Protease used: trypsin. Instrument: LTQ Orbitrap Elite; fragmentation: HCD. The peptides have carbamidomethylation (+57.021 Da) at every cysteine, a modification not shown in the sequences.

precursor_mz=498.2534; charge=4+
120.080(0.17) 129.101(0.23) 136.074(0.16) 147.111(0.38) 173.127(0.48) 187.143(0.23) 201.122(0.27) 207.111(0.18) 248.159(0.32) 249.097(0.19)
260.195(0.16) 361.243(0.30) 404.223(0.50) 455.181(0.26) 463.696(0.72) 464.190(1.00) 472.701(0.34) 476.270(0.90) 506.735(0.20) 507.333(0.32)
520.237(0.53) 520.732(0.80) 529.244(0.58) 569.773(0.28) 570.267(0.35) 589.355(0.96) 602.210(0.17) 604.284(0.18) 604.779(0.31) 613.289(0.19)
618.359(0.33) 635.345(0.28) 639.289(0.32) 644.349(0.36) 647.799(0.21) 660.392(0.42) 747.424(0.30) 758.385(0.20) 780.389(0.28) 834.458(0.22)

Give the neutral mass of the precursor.
1988.984 Da, which is the difference m/z − 1.00728 multiplied by 4.

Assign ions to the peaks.
y1-H2O	129.10
y1	147.11
y2	248.16
b2-NH3	249.10
y3	361.24
b8-H2O++	463.70
b4-NH3	464.19
b8++	472.70
y4	476.27
b9-H2O++	520.24
b9-NH3++	520.73
b9++	529.24
b10-H2O++	569.77
b10-NH3++	570.27
y5	589.36
b11-H2O++	613.29
y6	660.39
y7	747.42
y8	834.46

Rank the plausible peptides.
QHSQNPHDLVSSALDLTK
ID confidence: 99%

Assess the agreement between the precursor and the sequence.
We calculate m/z 498.2552, so the error is -3.5 ppm.